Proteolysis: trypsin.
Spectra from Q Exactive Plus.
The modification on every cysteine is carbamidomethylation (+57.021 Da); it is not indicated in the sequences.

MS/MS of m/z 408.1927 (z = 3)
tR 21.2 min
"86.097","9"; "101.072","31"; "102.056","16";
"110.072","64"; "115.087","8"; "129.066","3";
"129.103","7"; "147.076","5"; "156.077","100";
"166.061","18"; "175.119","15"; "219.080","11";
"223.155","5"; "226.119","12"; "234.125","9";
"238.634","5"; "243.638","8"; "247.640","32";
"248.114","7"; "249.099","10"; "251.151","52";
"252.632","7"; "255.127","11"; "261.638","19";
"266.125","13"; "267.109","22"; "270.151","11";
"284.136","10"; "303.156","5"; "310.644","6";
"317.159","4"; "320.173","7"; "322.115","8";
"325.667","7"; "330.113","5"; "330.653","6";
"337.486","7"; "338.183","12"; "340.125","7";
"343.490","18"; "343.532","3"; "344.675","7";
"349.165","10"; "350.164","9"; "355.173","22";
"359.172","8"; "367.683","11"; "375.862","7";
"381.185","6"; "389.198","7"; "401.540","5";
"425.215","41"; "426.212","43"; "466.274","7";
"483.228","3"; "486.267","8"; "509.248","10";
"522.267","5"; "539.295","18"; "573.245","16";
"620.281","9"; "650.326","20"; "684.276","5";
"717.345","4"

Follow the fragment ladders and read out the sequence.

The neutral mass calculated from the precursor m/z 408.1927 and charge 3+ is 1221.556 Da.

From the C-terminus, the y series, with water plus one proton (19.018) as its origin:
y1 156.077: +137.059 = H
y2 284.136: +128.059 = Q
y3 355.173: +71.037 = A
y4 426.212: +71.039 = A
y5 573.245: +147.033 = M(+15.99)
Remaining mass between the last y ion and MH+: 649.32 = an unread stretch

b series read N-terminus first; origin at a proton (1.007):
b2 251.151: +250.144 = a gap (could be H + L/I, in either order)
b3 338.183: +87.032 = S
b4 425.215: +87.032 = S
b5 522.267: +97.052 = P
b6 650.326: +128.059 = Q

What the steps support is {250.144}SSPQM[Oxidation]AAQH; they leave the rest open.

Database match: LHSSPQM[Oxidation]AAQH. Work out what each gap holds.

LH accounts for the 250.144 gap (calc. 250.143).
Whole peptide: calculated 1221.556 Da, measured 1221.556.

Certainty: confident, 99%
Labelled peaks:
| m/z | ion |
|---|---|
| 156.077 | y1 |
| 284.136 | y2 |
| 355.173 | y3 |
| 426.212 | y4 |
| 573.245 | y5 |
| 251.151 | b2 |
| 338.183 | b3 |
| 425.215 | b4 |
| 522.267 | b5 |
| 261.638 | b5 2+ |
| 650.326 | b6 |
| 325.667 | b6 2+ |
| 266.125 | y2-H2O |
| 267.109 | y2-NH3 |
| 509.248 | y5-CH4SO |
| 684.276 | y6-NH3 |
| 320.173 | b3-H2O |
| 252.632 | b5-H2O 2+ |
| 223.155 | a2 |
| 219.080 | internal-M[Oxidation]A |
| 226.119 | internal-PQ |
| 86.097 | L/I immonium |
| 101.072 | Q immonium |
| 110.072 | H immonium |